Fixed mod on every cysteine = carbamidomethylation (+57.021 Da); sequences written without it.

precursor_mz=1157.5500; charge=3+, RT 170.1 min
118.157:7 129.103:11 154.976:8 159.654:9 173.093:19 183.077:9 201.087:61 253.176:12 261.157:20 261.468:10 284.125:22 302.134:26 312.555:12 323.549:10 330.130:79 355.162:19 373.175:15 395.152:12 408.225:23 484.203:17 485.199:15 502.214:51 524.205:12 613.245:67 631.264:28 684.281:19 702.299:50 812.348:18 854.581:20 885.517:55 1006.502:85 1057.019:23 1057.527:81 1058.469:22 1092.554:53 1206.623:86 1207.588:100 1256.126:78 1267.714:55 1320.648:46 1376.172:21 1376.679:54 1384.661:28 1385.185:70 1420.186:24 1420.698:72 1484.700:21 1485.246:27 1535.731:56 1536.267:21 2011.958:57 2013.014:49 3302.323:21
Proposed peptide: AEEATEAQEVVEATPEGACTEPREPPGLIFNK with an M+1 precursor, 65%; alternatively AEEATEAQ[Deamidated]EVVEATPEGACTEPREPPGLIFNK, 25%
The extra dalton could be deamidation or an isotope peak.
Protein's organism: Homo sapiens
Annotation (best match): 129.103 = y1-H2O, 173.093 = a2, 183.077 = b2-H2O, 201.087 = b2, 261.157 = y2, 284.125 = int PEG, 302.134 = a3, 330.130 = b3, 355.162 = int PEGA, 408.225 = y3, 484.203 = b5-H2O, 502.214 = b5, 613.245 = b6-H2O, 631.264 = b6, 684.281 = b7-H2O, 702.299 = b7, 812.348 = b8-H2O, 885.517 = y8, 1006.502 = y18^2, 1057.019 = y19^2, 1057.527 = y19^2+i, 1058.469 = b10, 1092.554 = y20^2, 1256.126 = y23^2, 1267.714 = y11, 1320.648 = y24^2, 1376.172 = y25-NH3^2, 1376.679 = y25-NH3^2+i, 1384.661 = y25^2, 1420.186 = y26^2, 1420.698 = y26^2+i, 1484.700 = y27^2, 2011.958 = y18

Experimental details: The sample originates from Homo sapiens. Sample details: strain: HEK293T; material: cells; method: Q Exactive, data-dependent MS/MS. Digestion was done with trypsin. Fragmentation used: HCD.